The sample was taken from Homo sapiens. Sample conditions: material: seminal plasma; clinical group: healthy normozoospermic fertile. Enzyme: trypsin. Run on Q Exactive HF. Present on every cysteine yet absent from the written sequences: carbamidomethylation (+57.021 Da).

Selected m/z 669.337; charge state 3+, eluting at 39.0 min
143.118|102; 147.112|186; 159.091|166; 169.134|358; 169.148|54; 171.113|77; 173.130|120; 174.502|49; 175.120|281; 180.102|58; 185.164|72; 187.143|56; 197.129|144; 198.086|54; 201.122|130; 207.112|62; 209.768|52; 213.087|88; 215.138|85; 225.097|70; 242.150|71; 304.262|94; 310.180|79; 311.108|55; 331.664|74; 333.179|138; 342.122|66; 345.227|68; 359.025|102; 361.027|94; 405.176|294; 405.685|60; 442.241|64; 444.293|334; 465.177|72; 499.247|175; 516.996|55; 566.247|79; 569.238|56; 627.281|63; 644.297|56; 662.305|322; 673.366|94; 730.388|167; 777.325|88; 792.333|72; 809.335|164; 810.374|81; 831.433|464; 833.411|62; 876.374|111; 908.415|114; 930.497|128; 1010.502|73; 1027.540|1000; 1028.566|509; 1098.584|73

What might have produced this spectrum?
PSSINYM[Oxidation]VAPVTGNDVGIR (very high, 99%)

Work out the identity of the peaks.
- y1, 175.120
- y3, 345.227
- y4, 444.293
- y6, 673.366
- y7, 730.388
- y8, 831.433
- y9, 930.497
- y10, 1027.540
- y11, 1098.584
- b5, 499.247
- b6, 662.305
- b7, 809.335
- b8, 908.415
- b6-H2O, 644.297
- b7-NH3, 792.333
- internal VA-CO, 143.118
- internal PV-CO, 169.134
- internal VA, 171.113
- internal SI-CO, 173.130
- internal PV, 197.129
- internal SI, 201.122

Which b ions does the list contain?
b5, b6, b7 and b8.